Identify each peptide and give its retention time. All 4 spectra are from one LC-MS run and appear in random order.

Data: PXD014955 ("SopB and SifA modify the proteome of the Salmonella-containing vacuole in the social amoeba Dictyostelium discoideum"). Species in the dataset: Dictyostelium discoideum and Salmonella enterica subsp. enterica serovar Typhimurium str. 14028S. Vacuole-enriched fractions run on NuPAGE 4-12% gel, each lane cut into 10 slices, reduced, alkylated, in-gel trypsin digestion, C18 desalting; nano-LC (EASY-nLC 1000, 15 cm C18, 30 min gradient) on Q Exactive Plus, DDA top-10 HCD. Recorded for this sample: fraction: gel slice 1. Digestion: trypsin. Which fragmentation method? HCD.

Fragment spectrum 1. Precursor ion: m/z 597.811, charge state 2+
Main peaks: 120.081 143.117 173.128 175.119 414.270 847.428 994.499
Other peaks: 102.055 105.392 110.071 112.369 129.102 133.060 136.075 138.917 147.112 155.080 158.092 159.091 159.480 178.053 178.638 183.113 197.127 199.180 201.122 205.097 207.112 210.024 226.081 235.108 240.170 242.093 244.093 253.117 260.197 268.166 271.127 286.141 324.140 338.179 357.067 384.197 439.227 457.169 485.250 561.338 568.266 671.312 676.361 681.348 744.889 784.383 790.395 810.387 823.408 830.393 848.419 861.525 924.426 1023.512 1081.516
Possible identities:
#1 LSFGNDFPGIK (confidence 99%)
Peak assignments:
- 120.081: F immonium
- 129.102: y(1)-H2O
- 147.112: y(1)
- 155.080: int PG
- 173.128: a(2)
- 183.113: b(2)-H2O
- 201.122: b(2)
- 205.097: int FG
- 207.112: int SF-CO
- 235.108: int SF
- 260.197: y(2)
- 268.166: int PGI
- 414.270: y(4)
- 561.338: y(5)
- 676.361: y(6)
- 790.395: y(7)
- 830.393: y(8)-NH3
- 847.428: y(8)
- 994.499: y(9)
- 1081.516: y(10)
Retention time: 16.5 min

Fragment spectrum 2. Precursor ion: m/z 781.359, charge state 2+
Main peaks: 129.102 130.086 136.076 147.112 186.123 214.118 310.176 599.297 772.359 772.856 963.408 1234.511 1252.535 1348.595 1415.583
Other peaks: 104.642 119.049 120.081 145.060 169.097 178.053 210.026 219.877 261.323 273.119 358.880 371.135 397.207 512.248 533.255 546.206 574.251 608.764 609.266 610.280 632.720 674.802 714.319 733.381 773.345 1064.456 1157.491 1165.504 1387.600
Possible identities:
#1 NVESFRDDTTSYK (confidence 99%)
Peak assignments:
- 120.081: F immonium
- 129.102: y(1)-H2O
- 130.086: y(1)-NH3
- 136.076: Y immonium
- 147.112: y(1)
- 186.123: a(2)
- 214.118: b(2)
- 310.176: y(2)
- 397.207: y(3)
- 574.251: b(10)-H2O 2+
- 599.297: y(5)
- 610.280: y(10) 2+
- 674.802: y(11) 2+
- 714.319: y(6)
- 772.359: precursor-H2O 2+
- 772.856: precursor-NH3 2+
- 963.408: b(8)
- 1064.456: b(9)
- 1165.504: b(10)
- 1234.511: b(11)-H2O
- 1252.535: b(11)
- 1348.595: y(11)
- 1387.600: a(12)
- 1415.583: b(12)
Retention time: 8.7 min

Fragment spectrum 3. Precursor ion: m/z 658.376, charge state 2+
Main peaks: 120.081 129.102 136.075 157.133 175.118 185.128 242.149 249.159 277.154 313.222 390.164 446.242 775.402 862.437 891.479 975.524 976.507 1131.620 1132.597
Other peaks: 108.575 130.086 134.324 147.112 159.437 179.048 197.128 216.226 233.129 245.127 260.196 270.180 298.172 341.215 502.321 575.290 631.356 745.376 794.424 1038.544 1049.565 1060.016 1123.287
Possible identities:
#1 AIGVLSSLVWDR (confidence 90%)
Peak assignments:
- 157.133: a(2)
- 175.118: y(1)
- 185.128: b(2)
- 242.149: b(3)
- 270.180: int IGV
- 313.222: a(4)
- 341.215: b(4)
- 575.290: y(4)
- 775.402: y(6)
- 862.437: y(7)
- 975.524: y(8)
- 1131.620: y(10)
Retention time: 19.6 min

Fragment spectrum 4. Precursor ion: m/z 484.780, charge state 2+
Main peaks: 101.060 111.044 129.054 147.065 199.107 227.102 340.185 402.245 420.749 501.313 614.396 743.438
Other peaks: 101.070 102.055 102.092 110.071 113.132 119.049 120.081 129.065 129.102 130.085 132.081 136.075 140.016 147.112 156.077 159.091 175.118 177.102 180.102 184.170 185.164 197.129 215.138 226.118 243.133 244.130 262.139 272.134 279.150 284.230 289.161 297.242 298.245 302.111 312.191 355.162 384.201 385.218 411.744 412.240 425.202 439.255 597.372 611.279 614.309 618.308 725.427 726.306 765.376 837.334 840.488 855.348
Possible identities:
#1 GAPEIVLNR (confidence 99%)
Peak assignments:
- 101.070: a(2)
- 102.055: E immonium
- 129.065: b(2)
- 175.118: y(1)
- 199.107: int PE-CO
- 215.138: int EI-CO
- 226.118: b(3)
- 227.102: int PE
- 243.133: int EI
- 272.134: y(2)-NH3
- 289.161: y(2)
- 340.185: int PEI
- 355.162: b(4)
- 385.218: y(3)-NH3
- 402.245: y(3)
- 411.744: y(7)-H2O 2+
- 412.240: y(7)-NH3 2+
- 420.749: y(7) 2+
- 439.255: int PEIV
- 501.313: y(4)
- 597.372: y(5)-NH3
- 614.396: y(5)
- 725.427: y(6)-H2O
- 743.438: y(6)
- 840.488: y(7)
Retention time: 10.4 min